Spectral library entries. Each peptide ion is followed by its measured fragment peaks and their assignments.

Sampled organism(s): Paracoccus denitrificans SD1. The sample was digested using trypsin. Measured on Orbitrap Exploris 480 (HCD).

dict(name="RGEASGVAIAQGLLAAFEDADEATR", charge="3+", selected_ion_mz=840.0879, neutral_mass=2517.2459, Mz=[1478.6886,1394.7786,1346.7665,1325.7134,1323.7333,1308.6052,1295.7247,1293.7214,1233.6823,1210.6537,1200.7000,1195.5211,1182.6565,1177.5135,1175.5903,1146.6411,1124.4852,1097.5699,1053.4475,1046.5446,1040.5544,1033.5714,1016.5427,1015.5569,1012.5232,1003.5168,999.5475,912.4902,906.5268,906.3752,905.5085,888.4904,884.5009,870.4700,843.4470,834.7523,813.4518,790.4841,777.4568,777.3365,728.3671,714.3756,697.8896,695.8885,662.8746,662.3923,662.3112,657.3323,653.8616,641.3568,621.3596,605.8297,601.2902,596.8270,592.2687,591.8351,591.2739,570.3151,549.3747,549.2885,544.2728,540.7772,540.2838,520.7771,516.2587,506.3359,492.7472,483.2902,476.2473,456.7479,447.2331,422.2404,421.2299,364.6878,355.2334,347.2039,334.1550,332.1930,330.1798,313.1855,309.1546,306.1600,299.1705,296.1970,284.1965,276.1663,272.1748,260.1977,257.1243,256.1664,227.1765,219.1126,201.1231,200.1025,199.1800,187.0868,186.0874,185.1286,175.1194,175.0866], abundance=[9,6,18,2,6,25,2,2,33,27,2,56,6,2,2,8,62,43,64,2,11,11,10,3,2,2,3,21,2,31,5,2,2,8,2,2,7,2,10,23,31,3,6,28,8,2,12,11,2,2,3,29,11,2,2,8,9,2,2,100,4,7,2,12,5,5,2,2,14,20,2,2,18,13,2,7,43,3,2,2,2,18,2,2,3,5,2,5,11,4,2,2,2,8,3,4,6,6,8,12], ann=["","b15","","","b14","y12","","","","b13","","y11","a13","y11-H2O","","","y10","b12","y9","","b11","","","","","","","b10","","y8","","","a10","","","","","","","y7","b8","","b15 2+","","","","y6","b7","b14-NH3 2+","","","b13 2+","","b13-H2O 2+","","","y5","","","b12 2+","","b12-NH3 2+","b12-H2O 2+","b11 2+","","","","","y4","b10 2+","","","b9 2+","b8 2+","int. VAIA","y3","","","y3-NH3","int. IAQ","","","int. QGL","","int. VAI","y2","","","int. AQG","int. AIA","int. LL","int. AF","","int. AQ","int. LL-CO","","int. QG","int. AI","y1",""])
Conf.: 99%

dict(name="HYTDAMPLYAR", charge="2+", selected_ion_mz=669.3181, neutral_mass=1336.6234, Mz=[1200.5719,1182.5544,1066.4115,1065.5045,1037.5083,1031.5750,1027.4531,1026.4568,1019.4982,993.4698,977.4526,966.4515,948.4412,936.4584,932.5050,928.3911,927.3912,916.3996,867.3832,833.4354,821.4335,789.4500,752.3575,750.3944,734.3658,719.2826,718.4058,681.3183,660.3130,636.8372,619.3555,603.3265,602.3312,588.2418,582.7618,582.2561,566.2930,520.2524,517.2030,454.2292,451.1808,437.2496,409.2157,405.1799,402.1749,392.1932,377.1857,374.2065,373.1715,355.1610,345.1758,340.1397,327.1660,310.1504,306.1125,301.1291,284.1021,283.1390,274.1841,274.1029,273.1344,273.1035,272.1714,261.1588,256.0910,246.1559,233.1640,228.1145,221.0915,209.1391,209.1033,201.1232,199.1802,199.1439,183.1133,175.1189,173.1288,173.0558,171.1489,158.0921,155.1177,138.0661,136.0757,133.3985,129.1021,120.0811,120.0482,115.3908,115.2800,115.2711,112.0873,110.0716,107.3846,104.0524,101.0713,97.3638,96.3767,93.0453], abundance=[42,3,2,5,74,4,5,3,7,2,2,55,1,15,9,5,4,1,42,12,27,5,17,7,6,4,3,5,13,1,19,2,4,4,5,1,8,1,4,2,1,3,3,6,4,2,1,2,8,14,4,7,10,6,6,74,2,2,2,20,65,1,26,5,14,1,3,5,1,2,1,4,3,2,1,19,8,2,3,1,3,9,15,2,2,2,1,1,4,1,2,100,3,2,1,3,2,2], ann=["y10","y10-H2O","","","y9","","","","y9-H2O","","","","","y8","","","","","","","y7","","","y6","","b6","","","prec-H2O 2+","","y5","","y5-NH3","b5","","","","","b4","","int. YTDA","","y3","","b3","y3-NH3","","int. PLY","","","","","","","","b2","","","","","a2","","","","","y2","","","","","","","","","","y1","","","","y1-NH3","","","immonium Y","","","","","","","","immonium R-NH3","immonium H","","immonium M","","","",""])
Conf.: 99%

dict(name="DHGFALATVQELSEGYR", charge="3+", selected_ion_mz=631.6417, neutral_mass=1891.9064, Mz=[1169.5602,1164.6016,1149.5739,1080.5240,1065.5382,1040.5187,1036.4827,1005.5699,981.4632,978.5070,964.4364,963.4561,946.4331,912.4548,894.4460,889.4174,879.6181,879.4387,879.2614,853.4038,840.4001,839.8995,835.3934,813.3881,795.3775,783.3574,782.8571,782.3878,775.3879,774.3940,773.8480,769.3687,724.3607,717.3647,712.3398,710.3444,703.3723,660.8160,660.3100,641.3044,613.2993,611.2778,604.2820,603.7715,585.2796,568.2590,531.2901,528.2200,524.2457,518.7467,482.2302,460.2529,457.1830,447.7269,440.2220,433.7287,429.1903,407.1991,398.1927,395.2030,384.1944,378.1761,367.2336,359.1739,357.1747,356.6721,355.2086,345.2248,339.2390,338.1826,321.1560,312.1548,310.1147,286.1758,268.1652,258.1087,253.0928,246.0906,242.1499,241.0817,240.0976,230.1141,228.1346,227.1754,201.1243,200.1394,200.1031,199.1804,199.1439,199.0716,197.1287,183.1126,175.1187,173.1281,171.1493,169.1335,159.1128,158.0924,155.0812,136.0755], abundance=[4,3,3,5,48,4,22,2,40,4,16,5,2,5,11,22,2,100,2,42,5,3,4,19,39,4,4,6,3,9,3,4,39,4,25,2,2,4,2,25,4,47,4,6,3,2,6,21,13,9,12,3,8,6,17,8,2,3,13,20,6,3,8,3,2,2,2,4,4,2,3,2,3,14,31,10,10,11,2,2,4,2,8,12,5,4,2,18,19,2,3,2,13,7,28,2,4,3,5,2], ann=["b11","","","y9","","b10","","","y8","","y8-NH3","y8-H2O","","b9","b9-H2O","","","","","y7","","","y7-H2O","b8","b8-H2O","","","","","","","b15-H2O 2+","y6","","b7","","","","","b6","","y5","","","b11 2+","","","b5","y4","","y8-H2O 2+","","b4","b9-H2O 2+","","","a4","b8 2+","b8-H2O 2+","y3","","y3-NH3","","","int. VQE","b7 2+","","","","y2","b6 2+","","b3","","","int. QE","b2","","","","int. QE-H2O","int. QE-CO","int. VQ","","int. TV","int. VQ-CO","","","","","","int. TV-H2O","y1","int. TV-CO","","","","y1-NH3","","immonium Y"])
Conf.: 99%

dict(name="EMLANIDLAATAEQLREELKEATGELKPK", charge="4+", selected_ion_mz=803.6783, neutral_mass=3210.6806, Mz=[1384.7628,1355.7451,1327.7264,1299.6320,1298.6849,1270.6926,1262.6641,1214.1835,1213.6646,1213.1646,1212.6267,1206.6350,1205.6388,1156.6306,1149.0973,1121.1072,1100.6298,1091.5913,1085.5865,1076.5679,1070.5381,1039.6166,1035.0646,1028.5364,999.5410,991.5186,984.5432,979.1960,973.5255,972.5366,964.0099,950.8440,950.4943,947.1794,946.8511,941.5006,941.1771,935.9943,935.5089,930.5128,926.8202,923.1671,917.4888,885.1497,878.4374,874.4060,869.4498,868.9374,851.1215,847.4574,843.4866,842.4588,841.7864,841.4573,814.4538,809.4468,809.1122,779.9479,779.3652,775.3766,772.4396,771.4187,748.0745,747.7429,724.3939,706.3676,671.4084,667.3423,654.3271,644.3562,607.3608,598.3247,550.8221,542.2322,541.2449,527.2790,510.2548,496.2218,485.3433,456.2435,445.2121,427.2001,414.1963,397.1718,374.1736,371.1913,356.1629,343.1609,333.1554,328.1688,300.1549,299.1705,261.0903,254.1498,244.1651,243.0791,233.0951,229.1175,228.1343,226.1551], abundance=[6,5,16,5,11,66,10,20,29,15,7,8,5,69,23,62,5,14,47,4,14,4,27,4,23,9,22,11,14,26,10,5,4,81,43,20,10,4,14,4,8,47,22,42,14,5,10,11,9,100,16,5,12,5,5,47,27,5,6,4,23,45,37,18,14,5,11,10,20,13,4,5,5,14,12,16,10,9,11,10,5,29,18,9,27,5,77,24,4,16,15,30,79,9,80,14,65,17,16,15], ann=["","","","","","y23 2+","","","y22 2+ isotope","y22 2+","","","","y21 2+","","y20 2+","y10","","y19 2+","","","","y18 2+","","y17 2+","","y27 3+","","","y9","","","","y26 3+ isotope","y26 3+","","","","","","","y25 3+","","y24 3+","","","","","","y23 3+","y8","","","","y14 2+","y22 3+ isotope","y22 3+","","","","","y21 3+","y20 3+ isotope","y20 3+","","","y6","","b6-H2O","","y11 2+","","y10 2+","b5-NH3","b5-H2O","","","","y4","int. NIDL","b4","b4-H2O","int. ANID","","b3","int. EQL","b3-H2O","int. NID","","","int. DLA","int. LAN","b2","","y2","b2-H2O","a2","int. ID","int. NI","y2-H2O"])
Conf.: 99%

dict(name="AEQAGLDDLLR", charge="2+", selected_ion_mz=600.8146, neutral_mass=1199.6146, Mz=[1111.5533,1095.5544,1088.5404,1018.5099,1000.5430,983.5175,982.5274,975.4636,957.4556,918.4337,872.6563,872.4838,855.4554,827.3319,803.4180,801.4468,783.4250,775.4202,746.3901,744.4250,684.3411,659.3670,631.3411,573.3150,570.2903,568.3104,547.3026,531.3024,516.3147,507.2670,491.7694,446.2739,401.2865,401.2378,400.1819,397.2061,384.2026,372.1867,368.1583,360.1979,357.1410,353.1805,345.2242,329.1457,325.1867,311.1348,301.1502,300.1534,288.2022,286.1372,286.1029,271.1772,260.1961,258.1076,243.1338,240.0979,237.1345,229.1182,227.1750,227.1023,218.1137,212.1030,211.1808,201.1239,201.0870,200.1030,199.1805,187.0712,185.1647,185.1280,183.0765,182.0927,175.1190,173.1287,173.0921,172.1080,171.1129,158.0922,157.1332,155.0816,147.1130,147.0764,143.1184,141.1025,136.0758,130.0862,129.1023,129.0658,120.0810,110.0717,108.3856,104.0530,102.0554,101.0714,97.3660,96.9429,89.0503,86.0971,84.0814,84.0450], abundance=[2,1,7,4,22,19,4,59,2,5,2,75,2,2,13,100,2,2,2,18,2,2,44,5,2,2,2,6,26,2,54,2,18,2,6,2,4,2,2,2,8,2,5,30,8,11,4,2,9,2,5,3,4,7,4,10,2,4,12,2,4,2,2,4,46,13,37,2,4,4,6,4,30,2,57,9,5,2,4,17,10,2,7,2,10,5,12,5,14,9,3,4,19,62,4,3,5,93,11,26], ann=["","","","","y9","y9-NH3","y9-H2O","","","","","y8","y8-NH3","","","y7","","","","y6","","","y5","","b6","","","","y4","","y9-H2O 2+","","y3","","b4","","","a4","","","","","","b3","","b3-H2O","a3","","y2","int. GLD","","y2-NH3","","int. EQ","","int. EQ-H2O","","int. LD","int. LL","","","","","int. LD-CO","b2","int. QA","int. LL-CO","","","","b2-H2O","","y1","","a2","int. QA-CO","int. GL","y1-NH3","","","","","int. GL-CO","","","","","int. AG","","","","","immonium E","immonium Q","","","","immonium L/I","","immonium E-H2O"])
Conf.: 99%